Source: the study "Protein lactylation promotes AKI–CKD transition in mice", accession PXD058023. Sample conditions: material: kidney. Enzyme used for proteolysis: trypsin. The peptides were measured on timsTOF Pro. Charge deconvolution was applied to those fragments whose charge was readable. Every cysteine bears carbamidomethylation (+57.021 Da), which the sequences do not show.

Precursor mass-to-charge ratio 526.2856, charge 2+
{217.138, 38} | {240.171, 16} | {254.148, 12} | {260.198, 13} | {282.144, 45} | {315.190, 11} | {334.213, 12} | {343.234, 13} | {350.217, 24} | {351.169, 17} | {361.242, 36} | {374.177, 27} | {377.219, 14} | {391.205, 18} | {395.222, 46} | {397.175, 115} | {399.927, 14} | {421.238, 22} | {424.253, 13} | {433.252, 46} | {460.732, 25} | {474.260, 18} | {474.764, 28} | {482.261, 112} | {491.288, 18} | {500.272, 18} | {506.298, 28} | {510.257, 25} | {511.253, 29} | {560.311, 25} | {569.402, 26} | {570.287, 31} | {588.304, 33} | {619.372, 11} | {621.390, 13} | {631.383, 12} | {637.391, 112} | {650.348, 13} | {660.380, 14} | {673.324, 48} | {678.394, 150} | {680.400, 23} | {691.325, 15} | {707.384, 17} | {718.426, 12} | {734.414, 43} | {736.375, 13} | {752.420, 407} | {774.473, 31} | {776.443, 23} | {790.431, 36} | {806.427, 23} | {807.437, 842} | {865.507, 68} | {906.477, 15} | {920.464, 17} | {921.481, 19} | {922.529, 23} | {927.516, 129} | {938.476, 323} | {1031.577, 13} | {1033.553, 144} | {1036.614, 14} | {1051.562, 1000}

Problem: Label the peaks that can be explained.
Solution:
m/z 217.138: a2
m/z 374.177: b3
m/z 395.222: y6-H2O^2+
m/z 460.732: y7-H2O^2+
m/z 560.311: a4
m/z 570.287: b4-H2O
m/z 588.304: b4
m/z 678.394: y5
m/z 806.427: b6
m/z 807.437: y6
m/z 920.464: y7-H2O
m/z 938.476: y7
m/z 1051.562: precursor

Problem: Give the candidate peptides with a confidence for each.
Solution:
#1 LMEK(hib)FAAR - 90%

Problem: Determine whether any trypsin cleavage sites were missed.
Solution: Zero missed sites.

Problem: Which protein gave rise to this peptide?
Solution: Brefeldin A-inhibited guanine nucleotide-exchange protein 1 (Arfgef1, G3X9K3), residues 797 to 804; it is shared, with other genes numbering 1.

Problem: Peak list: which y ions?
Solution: y5, y6 and y7.

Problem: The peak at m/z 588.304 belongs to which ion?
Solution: Assignment for m/z 588.304: b4, i.e. the first 4 residues (LMEK), charge 1+.